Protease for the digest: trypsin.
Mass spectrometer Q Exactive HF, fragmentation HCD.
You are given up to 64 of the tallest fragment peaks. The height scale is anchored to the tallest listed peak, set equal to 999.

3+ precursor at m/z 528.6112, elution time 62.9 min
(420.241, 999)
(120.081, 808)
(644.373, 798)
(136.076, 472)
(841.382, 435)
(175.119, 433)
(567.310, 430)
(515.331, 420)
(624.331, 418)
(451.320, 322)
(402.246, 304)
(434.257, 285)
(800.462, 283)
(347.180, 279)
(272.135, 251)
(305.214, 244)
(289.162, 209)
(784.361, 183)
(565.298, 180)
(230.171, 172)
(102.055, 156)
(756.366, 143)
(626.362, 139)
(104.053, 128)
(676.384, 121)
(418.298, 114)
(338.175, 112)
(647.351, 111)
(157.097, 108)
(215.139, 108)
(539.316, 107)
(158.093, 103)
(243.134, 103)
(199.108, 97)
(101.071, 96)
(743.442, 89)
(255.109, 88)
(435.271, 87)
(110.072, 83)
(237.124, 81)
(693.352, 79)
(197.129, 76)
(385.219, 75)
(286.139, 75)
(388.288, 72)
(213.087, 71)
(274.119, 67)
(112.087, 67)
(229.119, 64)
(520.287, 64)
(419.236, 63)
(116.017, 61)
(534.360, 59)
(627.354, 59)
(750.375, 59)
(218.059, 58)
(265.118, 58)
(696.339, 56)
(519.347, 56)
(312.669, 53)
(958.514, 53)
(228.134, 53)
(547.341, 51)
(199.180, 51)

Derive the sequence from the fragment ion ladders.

The 3+ precursor at m/z 528.6112 corresponds to a neutral mass of 1582.812 Da.

y-ion series, C-terminus onward, starting at 19.018 (water plus a proton):
y1 175.119: +156.101 = R
y2 289.162: +114.043 = N
y3 402.246: +113.084 = L/I
y4 515.331: +113.085 = L/I
y5 644.373: +129.042 = E
y6 743.442: +99.069 = V
y7 800.462: +57.020 = G
Last y -> MH+ (whole peptide): 783.36 = unidentified residues

b series read N-terminus first; origin at a proton (1.007):
b1 420.241: +419.234 = D with the terminal +304.21
b2 567.310: +147.069 = F
b3 624.331: +57.021 = G
b4 784.361: +160.030 = C(+57.02)
b5 841.382: +57.021 = G

The peptide that matches is (+304.21)-DFGC(+57.02)GVELINR, with a calculated mass of 1582.810 Da. The ladders do not distinguish L from I.

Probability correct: 0.99
Matched peaks: 420.241: b1 | 120.081: imm. F | 644.373: y5 | 841.382: b5 | 175.119: y1 | 567.310: b2 | 515.331: y4 | 624.331: b3 | 402.246: y3 | 800.462: y7 | 272.135: y2-NH3 | 305.214: tag ion | 289.162: y2 | 784.361: b4 | 102.055: imm. E | 756.366: a4 | 626.362: y5-H2O | 157.097: int. GV | 215.139: int. EL-CO | 539.316: a2 | 158.093: y1-NH3 | 243.134: int. EL | 743.442: y6 | 385.219: y3-NH3 | 286.139: int. GVE | 112.087: imm. R-NH3 | 229.119: int. VE | 218.059: int. GC(+57.02) | 228.134: int. IN